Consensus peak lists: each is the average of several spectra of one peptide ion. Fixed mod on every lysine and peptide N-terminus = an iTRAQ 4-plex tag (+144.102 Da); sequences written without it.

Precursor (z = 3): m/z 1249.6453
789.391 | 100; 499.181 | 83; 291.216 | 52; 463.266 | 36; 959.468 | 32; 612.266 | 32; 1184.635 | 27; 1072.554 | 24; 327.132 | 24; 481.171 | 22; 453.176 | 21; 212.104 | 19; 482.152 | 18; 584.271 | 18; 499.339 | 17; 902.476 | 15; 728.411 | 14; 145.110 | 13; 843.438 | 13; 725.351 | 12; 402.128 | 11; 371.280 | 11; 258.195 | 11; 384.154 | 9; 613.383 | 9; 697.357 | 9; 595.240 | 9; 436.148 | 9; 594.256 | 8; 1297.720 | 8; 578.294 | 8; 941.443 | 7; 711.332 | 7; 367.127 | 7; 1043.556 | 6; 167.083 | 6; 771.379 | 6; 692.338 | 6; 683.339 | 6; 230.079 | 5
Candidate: IIQNDDDIIIPNDGDIVIPNDGDIIIPNDGDK (0.90)
Mods: only the fixed ones
Elemental formula: C157[13C]6H264N40[15N]2O58
Explained intensity: 72%
Backbone bonds with an ion: 14 of 31
Order not shown by the fragments: D7-I9, P11-I25, G30-D31
Peaks accounted for:
291.22  y1+ +K
463.27  y3+ +GD
578.29  y4+ +D
692.34  y5+ +N
789.39  y6+ +P
902.48  y7+ +I
258.20  b1+ +I
371.28  b2+ +I
499.34  b3+ +Q
613.38  b4+ +N
728.41  b5+ +D
843.44  b6+ +D
1184.64  b9+ +DII
1297.72  b10+ +I
771.38  y6-H2O+
941.44  b7-NH3+
212.10  internal-PN
230.08  internal-ND
327.13  internal-PND
384.15  internal-PNDG
402.13  internal-NDGD
499.18  internal-PNDGD
612.27  internal-PNDGDI
145.11  intact tag

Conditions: Species: Plasmodium falciparum. Fragmented using HCD.